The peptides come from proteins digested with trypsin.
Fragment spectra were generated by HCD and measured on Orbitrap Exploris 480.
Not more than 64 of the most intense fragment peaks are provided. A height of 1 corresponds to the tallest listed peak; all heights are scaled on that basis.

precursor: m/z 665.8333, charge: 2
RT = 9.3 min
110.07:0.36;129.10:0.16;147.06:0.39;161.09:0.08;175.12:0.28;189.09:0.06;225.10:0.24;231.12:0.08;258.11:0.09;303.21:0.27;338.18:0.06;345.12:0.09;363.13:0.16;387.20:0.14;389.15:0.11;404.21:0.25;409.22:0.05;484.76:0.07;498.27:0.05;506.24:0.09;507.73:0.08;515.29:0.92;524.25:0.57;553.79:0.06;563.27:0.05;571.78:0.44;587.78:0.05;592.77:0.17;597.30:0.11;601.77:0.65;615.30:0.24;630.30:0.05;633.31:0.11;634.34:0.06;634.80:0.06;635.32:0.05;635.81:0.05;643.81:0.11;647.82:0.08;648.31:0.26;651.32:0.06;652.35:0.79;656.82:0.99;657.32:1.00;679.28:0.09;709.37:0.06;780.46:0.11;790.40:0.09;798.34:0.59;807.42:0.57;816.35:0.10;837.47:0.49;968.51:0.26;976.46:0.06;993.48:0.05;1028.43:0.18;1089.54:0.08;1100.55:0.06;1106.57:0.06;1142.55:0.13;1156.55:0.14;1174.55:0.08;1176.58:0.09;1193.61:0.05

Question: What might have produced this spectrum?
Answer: {"HSLADGAYGQRR": "confident, 99%"}

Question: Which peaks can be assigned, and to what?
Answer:
ion	m/z
imm. H	110.07
y1	175.12
b2	225.10
b3	338.18
y7^2+	404.21
b4	409.22
b5-H2O	506.24
b5	524.25
y10^2+	553.79
y11^2+	597.30
precursor-H2O^2+	656.82
precursor-NH3^2+	657.32
y7-NH3	790.40
y7	807.42
y9-NH3	976.46
y9	993.48
y10-NH3	1089.54
y10	1106.57
b11	1156.55
y11-NH3	1176.58
y11	1193.61

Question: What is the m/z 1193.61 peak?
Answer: The peak at m/z 1193.61 is the ion y11, which here means the last 11 residues (SLADGAYGQRR), charge 1+.